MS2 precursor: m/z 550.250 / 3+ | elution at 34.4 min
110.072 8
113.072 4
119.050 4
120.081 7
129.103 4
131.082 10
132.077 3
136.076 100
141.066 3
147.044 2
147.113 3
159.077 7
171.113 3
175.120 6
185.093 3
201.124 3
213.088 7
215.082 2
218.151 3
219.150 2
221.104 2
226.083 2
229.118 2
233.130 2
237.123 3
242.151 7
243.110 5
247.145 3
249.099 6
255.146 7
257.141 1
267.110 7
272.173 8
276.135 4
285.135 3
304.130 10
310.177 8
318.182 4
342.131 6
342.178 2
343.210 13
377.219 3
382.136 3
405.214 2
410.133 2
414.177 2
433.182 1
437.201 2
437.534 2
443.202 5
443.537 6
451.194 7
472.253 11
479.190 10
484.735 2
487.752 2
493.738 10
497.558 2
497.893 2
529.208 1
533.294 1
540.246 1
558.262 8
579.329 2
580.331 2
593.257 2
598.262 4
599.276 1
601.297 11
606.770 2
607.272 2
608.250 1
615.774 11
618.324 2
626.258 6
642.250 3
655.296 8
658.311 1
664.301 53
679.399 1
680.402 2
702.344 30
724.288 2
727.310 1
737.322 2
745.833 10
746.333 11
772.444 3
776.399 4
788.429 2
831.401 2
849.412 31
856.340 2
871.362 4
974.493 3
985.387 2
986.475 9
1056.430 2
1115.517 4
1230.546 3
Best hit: GTYPDEHFTEEAPR (confidence 99%)
Calculated monoisotopic mass: 1647.7165 Da
Matched intensity: 77%
Bonds covered: 12 of 13
Order taken from the database: G1-T2
Interpreted peaks: 110.072 immonium H, 120.081 immonium F, 131.082 a(2), 136.076 immonium Y, 141.066 b(2)-H2O, 159.077 b(2), 175.120 y(1), 185.093 internal PD-CO, 213.088 internal PD, 249.099 internal EH-H2O, 255.146 y(2)-NH3, 257.141 internal HF-CO, 267.110 internal EH, 272.173 y(2), 285.135 internal HF, 304.130 b(3)-H2O, 342.131 internal PDE, 343.210 y(3), 382.136 internal DEH, 414.177 internal EHF, 443.202 y(11)+++, 443.537 y(11)+++ iso1, 472.253 y(4), 479.190 internal PDEH, 484.735 y(8)-H2O++, 493.738 y(8)++, 497.558 y(12)+++, 497.893 y(12)+++ iso1, 529.208 internal DEHF, 558.262 y(9)++, 601.297 y(5), 606.770 y(10)-H2O++, 607.272 y(10)-H2O++ iso1, 615.774 y(10)++, 626.258 internal PDEHF, 655.296 y(11)-H2O++, 664.301 y(11)++, 702.344 y(6), 727.310 internal PDEHFT, 737.322 y(12)-NH3++, 745.833 y(12)++, 746.333 y(12)++ iso1, 831.401 y(7)-H2O, 849.412 y(7), 986.475 y(8), 1115.517 y(9), 1230.546 y(10)

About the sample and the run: Biological source: Homo sapiens. Fragmentation used: HCD.